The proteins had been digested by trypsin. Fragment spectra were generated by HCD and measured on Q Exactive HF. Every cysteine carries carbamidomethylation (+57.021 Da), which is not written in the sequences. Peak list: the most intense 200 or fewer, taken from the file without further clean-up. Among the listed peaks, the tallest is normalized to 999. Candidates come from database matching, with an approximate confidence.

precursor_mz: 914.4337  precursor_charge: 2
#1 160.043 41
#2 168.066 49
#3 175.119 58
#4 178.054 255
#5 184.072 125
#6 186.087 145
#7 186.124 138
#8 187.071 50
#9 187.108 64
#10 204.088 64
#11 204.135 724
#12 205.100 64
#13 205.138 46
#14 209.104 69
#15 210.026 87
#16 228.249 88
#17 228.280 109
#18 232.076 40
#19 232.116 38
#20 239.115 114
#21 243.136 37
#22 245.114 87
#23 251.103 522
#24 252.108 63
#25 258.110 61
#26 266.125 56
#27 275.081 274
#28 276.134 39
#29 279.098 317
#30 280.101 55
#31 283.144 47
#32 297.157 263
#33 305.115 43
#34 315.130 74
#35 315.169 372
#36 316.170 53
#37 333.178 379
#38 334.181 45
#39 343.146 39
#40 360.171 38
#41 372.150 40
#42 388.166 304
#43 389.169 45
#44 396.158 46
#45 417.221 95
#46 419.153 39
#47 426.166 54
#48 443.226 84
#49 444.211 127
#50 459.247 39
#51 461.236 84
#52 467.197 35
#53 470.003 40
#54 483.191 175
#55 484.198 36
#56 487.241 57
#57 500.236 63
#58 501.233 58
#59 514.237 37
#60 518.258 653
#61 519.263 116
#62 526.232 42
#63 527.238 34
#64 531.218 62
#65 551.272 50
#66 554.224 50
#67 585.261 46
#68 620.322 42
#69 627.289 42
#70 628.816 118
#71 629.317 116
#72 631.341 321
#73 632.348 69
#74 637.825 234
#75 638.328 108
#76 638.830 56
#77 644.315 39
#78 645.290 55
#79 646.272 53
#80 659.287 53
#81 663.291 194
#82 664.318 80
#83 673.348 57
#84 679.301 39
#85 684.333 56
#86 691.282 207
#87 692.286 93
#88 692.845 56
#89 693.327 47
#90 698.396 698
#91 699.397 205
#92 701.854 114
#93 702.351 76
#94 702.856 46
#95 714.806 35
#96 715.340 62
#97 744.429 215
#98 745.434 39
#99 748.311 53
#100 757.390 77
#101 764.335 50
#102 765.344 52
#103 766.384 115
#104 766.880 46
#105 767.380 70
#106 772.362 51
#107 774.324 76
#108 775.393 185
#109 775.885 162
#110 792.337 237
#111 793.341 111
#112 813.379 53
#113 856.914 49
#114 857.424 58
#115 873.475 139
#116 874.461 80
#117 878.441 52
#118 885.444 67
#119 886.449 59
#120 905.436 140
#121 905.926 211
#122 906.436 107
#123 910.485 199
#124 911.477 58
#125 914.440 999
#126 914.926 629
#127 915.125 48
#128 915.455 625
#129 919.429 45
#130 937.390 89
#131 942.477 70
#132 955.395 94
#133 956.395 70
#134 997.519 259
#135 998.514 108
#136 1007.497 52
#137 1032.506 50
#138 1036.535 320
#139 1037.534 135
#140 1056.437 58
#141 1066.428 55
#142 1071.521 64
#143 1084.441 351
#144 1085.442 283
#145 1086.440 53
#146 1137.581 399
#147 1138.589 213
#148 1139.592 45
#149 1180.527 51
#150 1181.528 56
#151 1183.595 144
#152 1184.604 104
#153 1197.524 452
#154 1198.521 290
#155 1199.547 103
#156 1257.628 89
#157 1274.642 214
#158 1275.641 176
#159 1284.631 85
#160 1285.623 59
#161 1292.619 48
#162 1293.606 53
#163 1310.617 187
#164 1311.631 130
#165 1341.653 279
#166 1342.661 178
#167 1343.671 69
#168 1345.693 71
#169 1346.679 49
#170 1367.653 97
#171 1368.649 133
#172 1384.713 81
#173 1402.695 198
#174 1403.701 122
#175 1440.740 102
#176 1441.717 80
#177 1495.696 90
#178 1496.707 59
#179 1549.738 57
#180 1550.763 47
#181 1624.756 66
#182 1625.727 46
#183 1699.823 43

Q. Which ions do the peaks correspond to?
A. y2 (204.135), y3 (333.178), y4 (461.236), y5 (518.258), y6 (631.341), y7 (744.429), y8 (873.475), y9 (1036.535), y10 (1137.581), y11 (1274.642), y11 2+ (637.825), y12 (1345.693), y12 2+ (673.348), y13 (1402.695), y13 2+ (701.854), y14 2+ (775.393), y15 2+ (856.914), b2 (279.098), b3 (426.166), b4 (483.191), b5 (554.224), b6 (691.282), b7 (792.337), b8 (955.395), b9 (1084.441), b10 (1197.524), b11 (1310.617), b13 (1495.696), b14 (1624.756), y2-H2O (186.124), y2-NH3 (187.108), y3-H2O (315.169), y4-H2O (443.226), y4-NH3 (444.211), y5-NH3 (501.233), y11-NH3 (1257.628), y11-H2O 2+ (628.816), y13-H2O 2+ (692.845), y14-H2O 2+ (766.384), b7-H2O (774.324), b8-H2O (937.390), b9-H2O (1066.428), b11-H2O (1292.619), a2 (251.103), a5 (526.232), a6 (663.291), a7 (764.335), precursor-H2O 2+ (905.436), precursor-NH3 2+ (905.926), precursor 2+ (914.440), internal GQ (186.087), internal EG (187.071), internal FG (205.100), internal AH (209.104), internal HT (239.115), internal EL (243.136), internal QE (258.110), internal GAH (266.125), internal FGA (276.134), internal GQE (315.130), internal GQEG (372.150), internal HTYE (531.218), y2 isotope (205.138), a2 isotope (252.108), b2 isotope (280.101), y3-H2O isotope (316.170), y3 isotope (334.181), b4 isotope (484.198), y5 isotope (519.263), y11-H2O 2+ isotope (629.317), y6 isotope (632.348), y11 2+ isotope (638.328), y11 2+ 2nd isotope (638.830), b6 isotope (692.286), y13 2+ isotope (702.351), y13 2+ 2nd isotope (702.856), y7 isotope (745.434), y14-H2O 2+ isotope (766.880), y14-H2O 2+ 2nd isotope (767.380), b7 isotope (793.341), b8 isotope (956.395), y9 isotope (1037.534), b9 isotope (1085.442), b9 2nd isotope (1086.440), y10 isotope (1138.589), y10 2nd isotope (1139.592), b10 isotope (1198.521), y11 isotope (1275.641), b11 isotope (1311.631), y13 isotope (1403.701), b13 isotope (1496.707)

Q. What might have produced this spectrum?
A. DYFGAHTYELLGQEGK
Probability: 0.99

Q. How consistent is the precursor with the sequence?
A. Referenced to the computed m/z of 914.4310, the error is +2.9 ppm.